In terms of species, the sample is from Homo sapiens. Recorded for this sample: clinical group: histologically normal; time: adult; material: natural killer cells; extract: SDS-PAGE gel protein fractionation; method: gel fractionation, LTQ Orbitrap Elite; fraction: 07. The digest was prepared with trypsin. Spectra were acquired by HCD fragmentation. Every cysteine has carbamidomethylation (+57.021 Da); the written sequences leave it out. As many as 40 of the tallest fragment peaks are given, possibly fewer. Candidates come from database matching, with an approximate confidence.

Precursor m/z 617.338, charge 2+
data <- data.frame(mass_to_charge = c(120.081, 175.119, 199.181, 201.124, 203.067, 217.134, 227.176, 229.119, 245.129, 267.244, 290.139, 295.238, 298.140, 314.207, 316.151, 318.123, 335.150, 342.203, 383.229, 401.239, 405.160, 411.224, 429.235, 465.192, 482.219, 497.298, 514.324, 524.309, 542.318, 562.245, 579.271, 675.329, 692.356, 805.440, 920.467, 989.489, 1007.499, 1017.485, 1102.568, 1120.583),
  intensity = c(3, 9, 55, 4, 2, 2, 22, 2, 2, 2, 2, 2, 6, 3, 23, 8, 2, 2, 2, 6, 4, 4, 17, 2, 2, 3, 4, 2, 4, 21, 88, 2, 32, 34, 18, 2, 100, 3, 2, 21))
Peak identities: F immonium = 120.081 | y(1) = 175.119 | a(2) = 199.181 | internal LS = 201.124 | internal SD = 203.067 | internal PF-CO = 217.134 | b(2) = 227.176 | internal DL = 229.119 | internal PF = 245.129 | internal LSD-H2O = 298.140 | b(3) = 314.207 | internal LSD = 316.151 | y(2)-NH3 = 318.123 | y(2) = 335.150 | internal DLL = 342.203 | a(4) = 401.239 | internal PFC = 405.160 | b(4)-H2O = 411.224 | b(4) = 429.235 | y(3)-NH3 = 465.192 | y(3) = 482.219 | a(5) = 514.324 | b(5)-H2O = 524.309 | b(5) = 542.318 | y(4)-NH3 = 562.245 | y(4) = 579.271 | y(5)-NH3 = 675.329 | y(5) = 692.356 | y(6) = 805.440 | y(7) = 920.467 | y(8)-H2O = 989.489 | y(8) = 1007.499 | y(9)-H2O = 1102.568 | y(9) = 1120.583
Rank 1: ILSDLLPFCR
Match probability: 0.99
Modifications: only the fixed ones; Theoretical neutral mass: 1232.6587 Da; Share of listed intensity explained: 97%; Backbone bonds with an ion: 9 of 9; Precursor neutral mass: 1232.661 Da; Residues whose order the peaks leave open: none